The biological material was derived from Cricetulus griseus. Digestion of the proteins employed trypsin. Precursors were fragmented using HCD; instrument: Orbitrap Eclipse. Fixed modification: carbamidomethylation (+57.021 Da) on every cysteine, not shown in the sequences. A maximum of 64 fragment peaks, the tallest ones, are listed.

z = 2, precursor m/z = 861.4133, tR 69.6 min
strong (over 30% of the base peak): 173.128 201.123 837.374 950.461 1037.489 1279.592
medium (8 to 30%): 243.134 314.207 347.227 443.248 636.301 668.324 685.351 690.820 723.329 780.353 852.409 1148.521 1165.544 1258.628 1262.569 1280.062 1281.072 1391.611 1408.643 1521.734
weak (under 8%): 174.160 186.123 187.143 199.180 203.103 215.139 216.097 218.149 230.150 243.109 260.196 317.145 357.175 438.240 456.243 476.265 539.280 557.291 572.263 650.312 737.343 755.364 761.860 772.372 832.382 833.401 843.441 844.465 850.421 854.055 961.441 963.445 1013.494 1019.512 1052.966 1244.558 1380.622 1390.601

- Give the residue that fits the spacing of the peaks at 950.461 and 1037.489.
  A residue mass of 87.032, that of serine (S), matches the observed gap of 87.028.

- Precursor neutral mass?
  1720.812 Da, obtained as 2 × (m/z − 1.00728).

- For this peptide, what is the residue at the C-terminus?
  It is lysine (K).

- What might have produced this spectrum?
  {"SLLENQSLGGSCESLK": "90%"}

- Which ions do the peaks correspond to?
  y2 at 260.196 | y3 at 347.227 | y4 at 476.265 | y5 at 636.301 | y6 at 723.329 | y7 at 780.353 | y8 at 837.374 | y9 at 950.461 | y10 at 1037.489 | y11 at 1165.544 | y12 at 1279.592 | y13 at 1408.643 | b2 at 201.123 | b3 at 314.207 | b4 at 443.248 | b5 at 557.291 | b6 at 685.351 | b7 at 772.372 | y11-NH3 at 1148.521 | y12-NH3 at 1262.569 | y13-NH3 at 1391.611 | b5-H2O at 539.280 | b6-NH3 at 668.324 | a2 at 173.128 | p-H2O++ at 852.409 | int LE-CO at 215.139 | int QS at 216.097 | int NQ at 243.109 | int LE at 243.134 | int LEN at 357.175

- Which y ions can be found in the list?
  y2, y3, y4, y5, y6, y7, y8, y9, y10, y11, y12 and y13.

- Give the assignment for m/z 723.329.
  The peak at m/z 723.329 comes from y6, that is, the last 6 residues (SCESLK), charge 1+.